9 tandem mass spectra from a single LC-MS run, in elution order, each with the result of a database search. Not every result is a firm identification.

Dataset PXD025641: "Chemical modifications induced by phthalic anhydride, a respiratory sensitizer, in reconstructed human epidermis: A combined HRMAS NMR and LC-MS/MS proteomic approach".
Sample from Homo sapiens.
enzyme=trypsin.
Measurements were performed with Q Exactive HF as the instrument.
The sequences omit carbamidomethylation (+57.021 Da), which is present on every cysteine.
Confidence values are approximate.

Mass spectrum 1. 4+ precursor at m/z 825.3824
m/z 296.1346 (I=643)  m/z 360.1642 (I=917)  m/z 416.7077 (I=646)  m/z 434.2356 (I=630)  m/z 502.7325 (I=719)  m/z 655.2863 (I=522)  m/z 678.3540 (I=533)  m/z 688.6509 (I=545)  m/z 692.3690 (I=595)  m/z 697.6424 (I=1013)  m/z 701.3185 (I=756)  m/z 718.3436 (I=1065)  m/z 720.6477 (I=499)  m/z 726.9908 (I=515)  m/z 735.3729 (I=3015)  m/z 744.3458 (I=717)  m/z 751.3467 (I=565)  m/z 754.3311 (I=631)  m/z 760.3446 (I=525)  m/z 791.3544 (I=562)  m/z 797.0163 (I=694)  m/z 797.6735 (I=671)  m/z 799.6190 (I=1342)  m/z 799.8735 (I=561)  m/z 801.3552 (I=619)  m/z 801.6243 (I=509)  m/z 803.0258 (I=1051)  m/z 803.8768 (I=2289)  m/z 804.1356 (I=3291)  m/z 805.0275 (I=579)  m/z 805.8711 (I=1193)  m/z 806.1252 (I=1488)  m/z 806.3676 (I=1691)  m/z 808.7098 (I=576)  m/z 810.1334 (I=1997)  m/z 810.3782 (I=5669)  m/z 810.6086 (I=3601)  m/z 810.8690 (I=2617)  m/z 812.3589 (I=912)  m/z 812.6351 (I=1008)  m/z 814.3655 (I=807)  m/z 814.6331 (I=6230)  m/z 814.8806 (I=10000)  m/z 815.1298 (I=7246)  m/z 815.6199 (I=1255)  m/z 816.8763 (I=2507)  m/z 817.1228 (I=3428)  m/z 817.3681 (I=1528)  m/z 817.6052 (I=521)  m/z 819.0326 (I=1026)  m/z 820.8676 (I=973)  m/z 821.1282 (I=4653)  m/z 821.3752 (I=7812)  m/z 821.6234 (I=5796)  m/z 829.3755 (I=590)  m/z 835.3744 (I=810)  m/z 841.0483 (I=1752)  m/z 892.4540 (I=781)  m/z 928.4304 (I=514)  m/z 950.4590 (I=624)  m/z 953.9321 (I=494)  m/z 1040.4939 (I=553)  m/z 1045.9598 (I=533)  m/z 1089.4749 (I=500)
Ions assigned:
434.24 → y4
296.13 → b3 +HGT
360.16 → b7 2+
416.71 → b8 2+ +I
502.73 → b10 2+ +GD
1045.96 → b21 2+
697.64 → b21 3+
1089.47 → b22 2+ +S
701.32 → b7-H2O
Sequence: HGTTHGQIGDTTGHSHSGHGQSTQ(deam)RGSRTTGR picked at isotope +1 40% / HGTTHGQIGDTTGHSHSGHGQSTQRGSRTTGR picked at isotope +2 30%
The extra dalton could be deamidation or an isotope peak.
Neutral mass: 3297.500 Da (M+1 peak)

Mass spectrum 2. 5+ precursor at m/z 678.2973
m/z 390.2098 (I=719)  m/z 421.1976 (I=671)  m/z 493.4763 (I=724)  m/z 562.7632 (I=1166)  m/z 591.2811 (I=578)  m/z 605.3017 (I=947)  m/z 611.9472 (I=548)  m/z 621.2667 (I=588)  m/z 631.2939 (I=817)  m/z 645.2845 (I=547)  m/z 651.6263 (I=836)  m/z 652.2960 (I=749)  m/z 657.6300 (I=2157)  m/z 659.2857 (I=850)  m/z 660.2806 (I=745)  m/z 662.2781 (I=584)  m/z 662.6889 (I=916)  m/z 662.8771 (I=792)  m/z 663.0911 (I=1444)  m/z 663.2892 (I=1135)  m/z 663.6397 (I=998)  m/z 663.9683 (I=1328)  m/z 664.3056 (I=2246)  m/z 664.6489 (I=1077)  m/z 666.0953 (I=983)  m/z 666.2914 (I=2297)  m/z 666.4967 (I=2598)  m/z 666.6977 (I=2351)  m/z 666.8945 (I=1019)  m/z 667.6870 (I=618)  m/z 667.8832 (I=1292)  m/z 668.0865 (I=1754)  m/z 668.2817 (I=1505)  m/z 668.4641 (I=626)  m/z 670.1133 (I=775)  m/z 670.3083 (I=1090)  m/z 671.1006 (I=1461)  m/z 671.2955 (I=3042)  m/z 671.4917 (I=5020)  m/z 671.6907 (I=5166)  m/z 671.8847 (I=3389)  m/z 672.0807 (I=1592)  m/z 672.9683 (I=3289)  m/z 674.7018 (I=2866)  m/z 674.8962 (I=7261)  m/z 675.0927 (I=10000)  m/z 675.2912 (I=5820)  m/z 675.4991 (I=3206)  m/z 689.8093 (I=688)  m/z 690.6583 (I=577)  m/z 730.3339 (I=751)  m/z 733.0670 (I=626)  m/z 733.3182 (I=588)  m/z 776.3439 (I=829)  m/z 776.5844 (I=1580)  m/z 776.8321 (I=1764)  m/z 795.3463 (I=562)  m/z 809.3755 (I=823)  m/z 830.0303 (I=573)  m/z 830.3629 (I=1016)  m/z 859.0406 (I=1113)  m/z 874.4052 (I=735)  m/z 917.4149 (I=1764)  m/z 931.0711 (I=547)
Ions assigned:
390.21 → y4
605.30 → y6 +SQ
562.76 → y11 2+
631.29 → y12 2+ +H
421.20 → y12 3+
730.33 → y14 2+ +PT
809.38 → y16 2+ +AS
917.41 → y18 2+ +SE
611.95 → y18 3+
657.63 → y19 3+ +H
690.66 → y20 3+ +V
830.03 → y24 3+
859.04 → y25 3+ +S
931.07 → y27 3+ +SE
621.27 → y30 5+ +SSH
666.29 → b6-NH3
795.35 → b7-NH3
674.70 → precursor-NH3 5+
674.90 → precursor-NH3 5+ isotope
675.09 → precursor-NH3 5+ 2nd isotope
675.29 → precursor-NH3 5+ 3rd isotope
830.36 → y24 3+ isotope
Sequence: QRSSHSESSDSEVHSEASPTHSGHTHSQAGSR picked at isotope +1 45% / Q(deam)RSSHSESSDSEVHSEASPTHSGHTHSQAGSR 40%
The extra dalton could be deamidation or an isotope peak.
Neutral mass: 3386.450 Da (M+1 peak)

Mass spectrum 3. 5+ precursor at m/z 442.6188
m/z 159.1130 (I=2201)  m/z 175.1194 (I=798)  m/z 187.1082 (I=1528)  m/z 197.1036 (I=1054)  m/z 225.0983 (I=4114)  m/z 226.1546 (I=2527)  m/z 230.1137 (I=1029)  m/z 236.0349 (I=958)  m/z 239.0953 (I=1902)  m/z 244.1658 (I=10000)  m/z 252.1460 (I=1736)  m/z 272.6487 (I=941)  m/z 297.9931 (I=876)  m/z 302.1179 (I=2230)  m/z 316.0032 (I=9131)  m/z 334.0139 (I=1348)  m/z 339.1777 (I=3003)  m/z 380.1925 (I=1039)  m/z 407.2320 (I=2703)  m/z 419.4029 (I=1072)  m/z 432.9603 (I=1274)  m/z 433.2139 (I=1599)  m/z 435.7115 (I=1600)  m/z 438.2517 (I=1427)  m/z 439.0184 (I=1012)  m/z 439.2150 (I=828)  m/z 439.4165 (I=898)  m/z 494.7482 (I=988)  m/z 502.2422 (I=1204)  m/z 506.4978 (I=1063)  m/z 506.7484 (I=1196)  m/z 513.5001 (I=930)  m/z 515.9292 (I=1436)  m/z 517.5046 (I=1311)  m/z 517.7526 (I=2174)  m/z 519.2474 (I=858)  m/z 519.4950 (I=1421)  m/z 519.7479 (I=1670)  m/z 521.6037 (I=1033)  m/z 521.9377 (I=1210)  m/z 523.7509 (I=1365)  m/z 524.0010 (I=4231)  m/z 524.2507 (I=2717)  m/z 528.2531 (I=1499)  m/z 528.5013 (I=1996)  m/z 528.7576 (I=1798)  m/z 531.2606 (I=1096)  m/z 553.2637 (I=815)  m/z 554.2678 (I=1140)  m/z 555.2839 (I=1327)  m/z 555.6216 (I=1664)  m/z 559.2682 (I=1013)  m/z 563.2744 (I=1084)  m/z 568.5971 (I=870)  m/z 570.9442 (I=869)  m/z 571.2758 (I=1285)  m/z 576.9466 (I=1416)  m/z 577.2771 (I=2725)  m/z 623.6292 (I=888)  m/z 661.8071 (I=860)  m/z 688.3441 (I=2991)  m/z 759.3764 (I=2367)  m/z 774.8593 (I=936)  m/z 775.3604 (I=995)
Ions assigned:
244.17 → y2 +PK
407.23 → y3 +Y
272.65 → y4 2+ +H
688.34 → y6 +GS
759.38 → y7 +A
380.19 → y7 2+
494.75 → y9 2+ +TQ
563.27 → y10 2+ +H
531.26 → y14 3+
576.95 → y15 3+ +H
187.11 → b2 +VS
226.15 → y2-H2O
435.71 → y8-NH3 2+
554.27 → y10-H2O 2+
159.11 → a2
439.02 → precursor-H2O 5+
439.22 → precursor-NH3 5+
519.25 → SHR(cit)H internal
439.42 → precursor-NH3 5+ isotope
577.28 → y15 3+ isotope
Sequence: VSHR(cit)HSEHIHTQAGSHYPK 80%
Neutral mass: 2208.058 Da

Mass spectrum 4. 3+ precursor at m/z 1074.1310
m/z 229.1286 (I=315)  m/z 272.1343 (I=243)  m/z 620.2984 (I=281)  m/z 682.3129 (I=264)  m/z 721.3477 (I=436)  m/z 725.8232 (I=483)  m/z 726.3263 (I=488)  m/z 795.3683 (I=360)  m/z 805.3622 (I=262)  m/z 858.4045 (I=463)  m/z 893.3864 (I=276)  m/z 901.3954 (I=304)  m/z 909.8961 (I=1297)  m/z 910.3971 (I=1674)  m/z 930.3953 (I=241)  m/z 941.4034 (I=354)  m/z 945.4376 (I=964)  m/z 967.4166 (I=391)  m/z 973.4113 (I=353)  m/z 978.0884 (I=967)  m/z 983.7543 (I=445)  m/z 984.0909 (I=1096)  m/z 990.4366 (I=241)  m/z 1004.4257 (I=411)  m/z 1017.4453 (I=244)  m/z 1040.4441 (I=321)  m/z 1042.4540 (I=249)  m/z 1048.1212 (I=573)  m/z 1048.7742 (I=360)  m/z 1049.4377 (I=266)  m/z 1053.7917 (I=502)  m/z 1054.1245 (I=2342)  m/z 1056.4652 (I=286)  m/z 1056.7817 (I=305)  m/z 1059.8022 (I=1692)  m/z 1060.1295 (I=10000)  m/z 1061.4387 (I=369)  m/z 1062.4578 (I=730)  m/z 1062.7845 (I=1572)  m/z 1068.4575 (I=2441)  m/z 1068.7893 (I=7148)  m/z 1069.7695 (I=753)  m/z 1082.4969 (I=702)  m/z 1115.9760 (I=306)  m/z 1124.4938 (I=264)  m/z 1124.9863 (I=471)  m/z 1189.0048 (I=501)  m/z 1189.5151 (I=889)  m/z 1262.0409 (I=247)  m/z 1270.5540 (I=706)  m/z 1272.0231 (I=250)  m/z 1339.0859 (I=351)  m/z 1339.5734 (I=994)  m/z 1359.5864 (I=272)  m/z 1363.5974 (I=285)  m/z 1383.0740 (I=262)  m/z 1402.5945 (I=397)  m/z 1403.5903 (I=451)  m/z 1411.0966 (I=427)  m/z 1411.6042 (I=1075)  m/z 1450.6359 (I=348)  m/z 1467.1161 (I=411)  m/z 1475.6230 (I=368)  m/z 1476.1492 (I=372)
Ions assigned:
620.30 → y5
721.35 → y6 +T
858.40 → y7 +H
945.44 → y8 +S
1082.50 → y9 +H
1363.60 → y12 +GSH
682.31 → y12 2+
1450.64 → y13 +S
725.82 → y13 2+
909.90 → y17 2+
967.42 → y18 2+ +D
1124.49 → y21 2+ +QSV
1189.00 → y22 2+ +E
1270.55 → y23 2+ +Y
1411.10 → y26 2+ +GSH
983.75 → y27 3+ +Q
272.13 → b3 +GGR(cit)
973.41 → b9
1402.59 → b13
1115.98 → y21-NH3 2+
1262.04 → y23-NH3 2+
1061.44 → b21-NH3 2+
1068.46 → precursor-NH3 3+
726.33 → y13 2+ isotope
910.40 → y17 2+ isotope
984.09 → y27 3+ isotope
1068.79 → precursor-NH3 3+ isotope
1124.99 → y21 2+ isotope
1189.52 → y22 2+ isotope
1403.59 → b13 isotope
1411.60 → y26 2+ isotope
Sequence: GGR(cit)QGSHYEQSVDSSGHSGSHHSHTTSQER 90%
Monoisotopic mass: 3219.3699 Da
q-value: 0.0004
Neutral mass: 3219.371 Da

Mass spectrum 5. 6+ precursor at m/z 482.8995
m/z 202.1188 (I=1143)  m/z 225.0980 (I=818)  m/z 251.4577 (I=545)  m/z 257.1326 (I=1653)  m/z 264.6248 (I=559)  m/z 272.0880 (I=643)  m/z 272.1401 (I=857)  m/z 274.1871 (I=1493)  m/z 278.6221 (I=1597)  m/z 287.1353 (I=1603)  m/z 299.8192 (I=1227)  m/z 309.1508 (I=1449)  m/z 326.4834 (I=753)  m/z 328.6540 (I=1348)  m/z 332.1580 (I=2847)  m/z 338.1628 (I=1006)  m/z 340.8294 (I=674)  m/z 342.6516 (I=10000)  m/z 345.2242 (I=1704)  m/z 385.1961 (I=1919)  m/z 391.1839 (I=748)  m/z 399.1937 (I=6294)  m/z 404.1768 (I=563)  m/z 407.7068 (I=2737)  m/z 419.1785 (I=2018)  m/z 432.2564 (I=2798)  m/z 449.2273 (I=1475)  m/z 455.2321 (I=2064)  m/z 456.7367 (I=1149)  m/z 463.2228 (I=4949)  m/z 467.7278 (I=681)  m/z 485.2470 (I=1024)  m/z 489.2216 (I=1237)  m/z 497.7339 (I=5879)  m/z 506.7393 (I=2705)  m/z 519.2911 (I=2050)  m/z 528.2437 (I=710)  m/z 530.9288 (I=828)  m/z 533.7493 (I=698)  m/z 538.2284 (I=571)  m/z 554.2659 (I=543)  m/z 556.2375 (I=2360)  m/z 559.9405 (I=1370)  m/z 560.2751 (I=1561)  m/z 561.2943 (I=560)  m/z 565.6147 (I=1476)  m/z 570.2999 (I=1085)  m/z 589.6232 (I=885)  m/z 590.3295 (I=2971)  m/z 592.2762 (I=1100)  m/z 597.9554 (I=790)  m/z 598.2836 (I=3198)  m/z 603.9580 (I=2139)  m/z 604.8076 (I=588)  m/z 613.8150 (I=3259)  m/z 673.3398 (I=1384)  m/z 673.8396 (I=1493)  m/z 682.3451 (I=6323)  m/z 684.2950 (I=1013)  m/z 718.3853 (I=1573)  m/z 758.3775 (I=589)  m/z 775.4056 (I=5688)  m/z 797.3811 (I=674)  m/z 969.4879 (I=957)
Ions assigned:
274.19 → y2 +VR
345.22 → y3 +A
432.26 → y4 +S
519.29 → y5 +S
590.33 → y6 +A
718.39 → y7 +Q
775.41 → y8 +G
456.74 → y9 2+ +H
969.49 → y10 +G
485.25 → y10 2+
570.30 → y12 2+ +GI
613.82 → y13 2+ +S
682.35 → y14 2+ +H
455.23 → y14 3+
565.61 → y17 3+ +SSR(cit)
603.96 → y18 3+ +D
419.18 → b4
556.24 → b5 +H
278.62 → b5 2+
684.30 → b6 +Q
342.65 → b6 2+
797.38 → b7 +L
399.19 → b7 2+
463.22 → b8 2+ +Q
309.15 → b8 3+
506.74 → b9 2+ +S
338.16 → b9 3+
758.38 → y8-NH3
561.29 → y12-H2O 2+
604.81 → y13-H2O 2+
673.34 → y14-H2O 2+
538.23 → b5-H2O
497.73 → b9-H2O 2+
533.75 → b10-NH3 2+
391.18 → a4
528.24 → a5
225.10 → SH internal
287.14 → QSA internal
332.16 → SSR(cit) internal
673.84 → y14-H2O 2+ isotope
Sequence: HGSHHQLQSADSSR(cit)HSGIGHGQASSAVR 90%
Monoisotopic mass: 2891.3520 Da
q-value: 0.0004
Neutral mass: 2891.353 Da

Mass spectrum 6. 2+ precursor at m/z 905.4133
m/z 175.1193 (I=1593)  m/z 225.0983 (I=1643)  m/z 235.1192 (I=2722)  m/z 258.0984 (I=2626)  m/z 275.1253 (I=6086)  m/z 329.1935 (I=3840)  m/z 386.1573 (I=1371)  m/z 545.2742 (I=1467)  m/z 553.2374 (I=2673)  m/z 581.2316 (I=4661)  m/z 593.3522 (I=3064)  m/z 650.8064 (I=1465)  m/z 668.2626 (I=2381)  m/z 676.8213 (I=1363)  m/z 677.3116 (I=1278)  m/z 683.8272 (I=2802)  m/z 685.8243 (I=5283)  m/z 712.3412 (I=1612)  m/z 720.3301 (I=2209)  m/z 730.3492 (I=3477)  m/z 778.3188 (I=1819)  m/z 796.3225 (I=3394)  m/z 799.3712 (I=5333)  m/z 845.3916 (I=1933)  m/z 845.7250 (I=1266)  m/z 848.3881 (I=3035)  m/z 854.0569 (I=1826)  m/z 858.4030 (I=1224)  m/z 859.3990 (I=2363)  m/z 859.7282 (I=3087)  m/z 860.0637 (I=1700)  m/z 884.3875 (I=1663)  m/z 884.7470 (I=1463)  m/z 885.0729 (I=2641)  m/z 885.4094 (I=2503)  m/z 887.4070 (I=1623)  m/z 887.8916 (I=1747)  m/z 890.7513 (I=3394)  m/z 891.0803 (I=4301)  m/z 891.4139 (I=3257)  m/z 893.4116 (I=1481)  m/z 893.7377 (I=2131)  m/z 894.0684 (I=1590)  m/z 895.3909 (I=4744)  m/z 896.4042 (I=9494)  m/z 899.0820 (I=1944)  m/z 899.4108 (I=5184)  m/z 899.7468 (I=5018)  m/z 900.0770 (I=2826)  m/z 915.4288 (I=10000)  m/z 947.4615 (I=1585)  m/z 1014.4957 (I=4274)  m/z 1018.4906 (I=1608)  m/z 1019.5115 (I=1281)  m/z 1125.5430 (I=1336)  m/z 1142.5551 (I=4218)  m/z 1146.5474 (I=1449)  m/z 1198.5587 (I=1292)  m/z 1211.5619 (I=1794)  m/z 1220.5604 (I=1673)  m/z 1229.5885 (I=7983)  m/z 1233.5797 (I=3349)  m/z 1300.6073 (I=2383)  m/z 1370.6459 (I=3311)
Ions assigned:
175.12 → y1 +R
329.19 → y3 +GP
545.27 → y5 +SE
730.35 → y7 +GQ
858.40 → y8 +Q
915.43 → y9 +G
1014.50 → y10 +V
1142.56 → y11 +Q
1229.59 → y12 +S
683.83 → y13 2+ +H
712.34 → y14 2+ +G
799.37 → y16 2+ +SS
581.23 → b6
668.26 → b7 +S
796.32 → b8 +Q
895.39 → b9 +V
778.32 → b8-H2O
553.24 → a6
896.40 → precursor-H2O 2+
225.10 → HS internal
Sequence: (+26)-ADSSGHSQVGQGQSEGPR 85%
Monoisotopic mass: 1808.8038 Da
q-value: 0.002
Neutral mass: 1808.812 Da

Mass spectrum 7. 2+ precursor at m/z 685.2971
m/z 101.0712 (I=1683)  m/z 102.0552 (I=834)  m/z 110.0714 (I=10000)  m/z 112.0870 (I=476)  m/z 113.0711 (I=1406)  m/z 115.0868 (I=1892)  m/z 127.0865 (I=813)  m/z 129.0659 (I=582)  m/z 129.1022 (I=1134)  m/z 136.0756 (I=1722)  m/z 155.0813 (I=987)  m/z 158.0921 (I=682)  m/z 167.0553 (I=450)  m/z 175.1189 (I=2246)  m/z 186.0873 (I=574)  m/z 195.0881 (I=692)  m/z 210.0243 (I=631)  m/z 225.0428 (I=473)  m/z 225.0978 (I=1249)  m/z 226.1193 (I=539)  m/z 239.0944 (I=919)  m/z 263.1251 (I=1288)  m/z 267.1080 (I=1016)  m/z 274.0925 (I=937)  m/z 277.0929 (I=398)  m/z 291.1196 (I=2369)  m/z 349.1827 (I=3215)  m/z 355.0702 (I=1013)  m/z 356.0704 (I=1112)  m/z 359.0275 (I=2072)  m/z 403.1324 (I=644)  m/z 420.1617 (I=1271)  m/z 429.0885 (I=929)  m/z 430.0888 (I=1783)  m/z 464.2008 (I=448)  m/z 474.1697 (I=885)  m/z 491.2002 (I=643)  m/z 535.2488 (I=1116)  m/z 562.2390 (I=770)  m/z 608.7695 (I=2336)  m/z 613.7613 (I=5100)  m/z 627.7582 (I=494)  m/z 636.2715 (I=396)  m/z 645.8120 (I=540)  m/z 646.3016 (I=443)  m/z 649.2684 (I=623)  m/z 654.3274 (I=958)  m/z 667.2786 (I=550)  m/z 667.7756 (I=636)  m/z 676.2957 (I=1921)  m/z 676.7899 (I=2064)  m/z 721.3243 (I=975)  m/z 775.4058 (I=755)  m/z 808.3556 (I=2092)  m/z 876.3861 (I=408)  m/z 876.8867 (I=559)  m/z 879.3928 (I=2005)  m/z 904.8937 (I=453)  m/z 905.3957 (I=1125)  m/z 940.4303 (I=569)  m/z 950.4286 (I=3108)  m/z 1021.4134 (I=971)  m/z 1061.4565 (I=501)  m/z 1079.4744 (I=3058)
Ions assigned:
175.12 → y1 +R
349.18 → y3 +SS
535.25 → y5 +AD
721.32 → y6 +W
808.36 → y7 +S
879.39 → y8 +A
950.43 → y9 +A
1079.47 → y10 +E
608.77 → y11 2+ +H
291.12 → b2 +H(ox)H
420.16 → b3 +E
491.20 → b4 +A
562.24 → b5 +A
649.27 → b6 +S
1021.41 → b9 +WAD
158.09 → y1-NH3
1061.46 → y10-H2O
263.13 → a2
676.30 → precursor-H2O 2+
676.79 → precursor-NH3 2+
267.11 → HE internal
102.06 → Imm-E
110.07 → Imm-H
112.09 → Imm-R-NH3
Sequence: H(ox)HEAASWADSSR 65% / HH(ox)EAASWADSSR 10%
The doubt is over which residue is modified.
Neutral mass: 1368.580 Da

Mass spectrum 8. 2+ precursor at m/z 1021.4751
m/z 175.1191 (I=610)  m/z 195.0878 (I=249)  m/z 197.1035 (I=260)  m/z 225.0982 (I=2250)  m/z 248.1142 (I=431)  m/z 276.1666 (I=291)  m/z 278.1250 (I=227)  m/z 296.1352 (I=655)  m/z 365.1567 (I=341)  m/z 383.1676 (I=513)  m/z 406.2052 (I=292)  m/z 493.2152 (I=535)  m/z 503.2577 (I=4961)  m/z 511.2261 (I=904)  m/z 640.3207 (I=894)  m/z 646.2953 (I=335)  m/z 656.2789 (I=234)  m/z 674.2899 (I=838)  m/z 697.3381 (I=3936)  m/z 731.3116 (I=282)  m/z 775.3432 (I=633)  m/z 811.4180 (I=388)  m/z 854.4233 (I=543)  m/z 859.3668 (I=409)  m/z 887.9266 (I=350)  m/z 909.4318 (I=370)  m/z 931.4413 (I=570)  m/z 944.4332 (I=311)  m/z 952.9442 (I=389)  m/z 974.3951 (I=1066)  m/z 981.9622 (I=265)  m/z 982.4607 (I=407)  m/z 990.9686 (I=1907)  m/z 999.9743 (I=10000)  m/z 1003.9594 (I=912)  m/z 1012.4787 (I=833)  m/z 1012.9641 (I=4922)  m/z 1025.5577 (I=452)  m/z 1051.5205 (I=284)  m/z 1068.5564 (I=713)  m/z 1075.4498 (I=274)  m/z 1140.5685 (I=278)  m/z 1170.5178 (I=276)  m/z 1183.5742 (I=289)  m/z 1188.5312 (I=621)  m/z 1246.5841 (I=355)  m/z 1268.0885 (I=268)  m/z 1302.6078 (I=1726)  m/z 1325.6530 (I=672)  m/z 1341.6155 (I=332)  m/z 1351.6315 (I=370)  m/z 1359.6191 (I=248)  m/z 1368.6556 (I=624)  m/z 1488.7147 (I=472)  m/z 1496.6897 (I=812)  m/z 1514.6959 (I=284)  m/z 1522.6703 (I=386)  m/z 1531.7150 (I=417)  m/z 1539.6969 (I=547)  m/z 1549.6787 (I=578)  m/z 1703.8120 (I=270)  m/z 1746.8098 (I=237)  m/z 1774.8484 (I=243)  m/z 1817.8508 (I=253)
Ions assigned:
175.12 → y1 +R
406.21 → y4 +GSS
503.26 → y5 +P
640.32 → y6 +H
697.34 → y7 +G
854.42 → y8 +R(cit)
1068.56 → y10 +TI
1183.57 → y11 +D
1368.66 → y13 +GQ
1531.72 → y14 +Y
1746.81 → y16 +SQ
1817.85 → y17 +A
909.43 → y17 2+
952.94 → y18 2+ +S
225.10 → b2 +HS
296.14 → b3 +A
383.17 → b4 +S
511.23 → b5 +Q
674.29 → b6 +Y
731.31 → b7 +G
859.37 → b8 +Q
974.40 → b9 +D
1075.45 → b10 +T
1188.53 → b11 +I
1539.70 → b14 +R(cit)GH
1051.52 → y10-NH3
1351.63 → y13-NH3
1514.70 → y14-NH3
944.43 → y18-NH3 2+
278.13 → b3-H2O
365.16 → b4-H2O
493.22 → b5-H2O
656.28 → b6-H2O
1170.52 → b11-H2O
1522.67 → b14-NH3
197.10 → a2
646.30 → a6
1012.48 → precursor-H2O 2+
1012.96 → precursor-NH3 2+
195.09 → GH internal
Sequence: HSASQYGQDTIR(cit)GHPGSSR 90%
Monoisotopic mass: 2040.9362 Da
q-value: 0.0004
Neutral mass: 2040.936 Da

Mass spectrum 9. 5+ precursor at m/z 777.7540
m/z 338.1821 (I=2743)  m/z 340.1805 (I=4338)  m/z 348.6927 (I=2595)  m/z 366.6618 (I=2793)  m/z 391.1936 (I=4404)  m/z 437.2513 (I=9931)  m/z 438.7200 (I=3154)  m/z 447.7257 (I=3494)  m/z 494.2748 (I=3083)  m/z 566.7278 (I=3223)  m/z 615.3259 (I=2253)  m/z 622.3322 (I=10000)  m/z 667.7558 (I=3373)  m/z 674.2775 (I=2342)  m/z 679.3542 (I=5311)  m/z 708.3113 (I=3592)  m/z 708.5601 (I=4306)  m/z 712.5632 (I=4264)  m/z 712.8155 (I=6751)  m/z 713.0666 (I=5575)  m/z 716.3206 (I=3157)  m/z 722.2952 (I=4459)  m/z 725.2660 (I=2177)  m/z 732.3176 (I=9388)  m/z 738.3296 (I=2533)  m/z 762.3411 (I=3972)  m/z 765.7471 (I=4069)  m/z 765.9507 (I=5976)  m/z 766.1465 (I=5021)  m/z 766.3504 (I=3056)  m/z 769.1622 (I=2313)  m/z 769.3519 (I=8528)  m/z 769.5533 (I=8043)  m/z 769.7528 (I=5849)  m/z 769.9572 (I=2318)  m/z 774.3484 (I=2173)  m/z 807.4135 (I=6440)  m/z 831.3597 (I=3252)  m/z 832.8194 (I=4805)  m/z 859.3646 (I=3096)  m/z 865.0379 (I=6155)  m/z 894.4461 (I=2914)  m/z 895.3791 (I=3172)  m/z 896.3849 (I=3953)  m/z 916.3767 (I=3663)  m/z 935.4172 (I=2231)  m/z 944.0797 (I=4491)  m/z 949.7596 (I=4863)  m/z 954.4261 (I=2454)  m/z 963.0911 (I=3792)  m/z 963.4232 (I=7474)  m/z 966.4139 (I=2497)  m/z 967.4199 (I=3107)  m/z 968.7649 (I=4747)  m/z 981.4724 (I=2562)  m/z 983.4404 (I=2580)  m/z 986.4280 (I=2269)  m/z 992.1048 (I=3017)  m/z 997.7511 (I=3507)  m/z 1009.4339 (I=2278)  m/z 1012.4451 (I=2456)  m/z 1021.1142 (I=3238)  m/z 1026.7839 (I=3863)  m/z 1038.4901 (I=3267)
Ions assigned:
391.19 → y3 +SER
722.30 → y6 +SED
859.36 → y7 +H
916.38 → y8 +G
566.73 → y10 2+ +SE
667.76 → y12 2+ +SD
725.27 → y13 2+ +D
832.82 → y15 2+ +SQ
338.18 → b3 +HSL
437.25 → b4 +V
494.27 → b5 +G
622.33 → b6 +Q
679.35 → b7 +G
340.18 → b7 2+
807.41 → b8 +Q
894.45 → b9 +S
447.73 → b9 2+
981.47 → b10 +S
1038.49 → b11 +G
438.72 → b9-H2O 2+
Sequence: HSLVGQGQSSGPRTSRPRGSSVSQDSDSEGHSEDSER picked at isotope +2 65% / HSLVGQGQSSGPRTSRPRGSSVSQ(deam)DSDSEGHSEDSER picked at isotope +1 20%
The extra dalton could be deamidation or an isotope peak.
Neutral mass: 3883.734 Da (M+2 peak)